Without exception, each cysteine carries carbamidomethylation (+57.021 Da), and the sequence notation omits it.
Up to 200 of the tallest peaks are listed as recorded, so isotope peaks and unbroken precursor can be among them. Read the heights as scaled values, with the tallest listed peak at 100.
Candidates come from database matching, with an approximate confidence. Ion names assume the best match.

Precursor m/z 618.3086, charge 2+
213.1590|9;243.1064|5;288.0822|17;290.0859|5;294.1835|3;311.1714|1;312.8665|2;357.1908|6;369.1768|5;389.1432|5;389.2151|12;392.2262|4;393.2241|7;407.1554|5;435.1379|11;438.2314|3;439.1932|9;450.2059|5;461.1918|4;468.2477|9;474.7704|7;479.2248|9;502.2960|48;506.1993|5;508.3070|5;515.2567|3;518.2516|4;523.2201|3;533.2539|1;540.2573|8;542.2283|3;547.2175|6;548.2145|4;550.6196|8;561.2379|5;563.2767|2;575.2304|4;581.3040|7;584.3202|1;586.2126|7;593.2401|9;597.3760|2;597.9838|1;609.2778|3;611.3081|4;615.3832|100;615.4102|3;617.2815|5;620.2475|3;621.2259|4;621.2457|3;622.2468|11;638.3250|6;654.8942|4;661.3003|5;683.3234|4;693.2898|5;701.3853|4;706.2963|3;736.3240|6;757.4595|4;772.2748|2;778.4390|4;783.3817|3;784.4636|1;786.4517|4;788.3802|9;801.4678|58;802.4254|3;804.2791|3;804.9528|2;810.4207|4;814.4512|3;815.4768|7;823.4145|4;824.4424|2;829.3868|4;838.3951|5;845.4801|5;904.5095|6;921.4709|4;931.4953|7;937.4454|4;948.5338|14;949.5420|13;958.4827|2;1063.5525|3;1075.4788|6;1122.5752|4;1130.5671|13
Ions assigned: 389.2151 y4, 502.2960 y5 +I, 615.3832 y6 +I, 801.4678 y7 +W, 948.5338 y8 +F, 474.7704 y8++, 1063.5525 y9 +D, 288.0822 b3 +DGD, 621.2259 b5 +FW, 931.4953 y8-NH3, 829.3868 b7-H2O, 593.2401 a5, 949.5420 y8 13C
Putative peptide: DGDFWIINGAK
Conf.: 99%
Formula: C57H82N14O17
Monoisotopic mass: 1234.5982 Da
Explained intensity: 45%
Protein: Cyclohex-1-ene-1-carbonyl-CoA dehydrogenase (SAMN05444388_11358, A0A1M5U932)
Protein positions: 144-154
Protein's organism: Flavobacterium johnsoniae
Measured neutral mass: 1234.603 Da

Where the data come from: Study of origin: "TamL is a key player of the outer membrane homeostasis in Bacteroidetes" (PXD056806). Sample species: Flavobacterium johnsoniae. Sample details: medium: CYE medium. Peptides were generated by digestion with trypsin. Spectra from timsTOF Pro.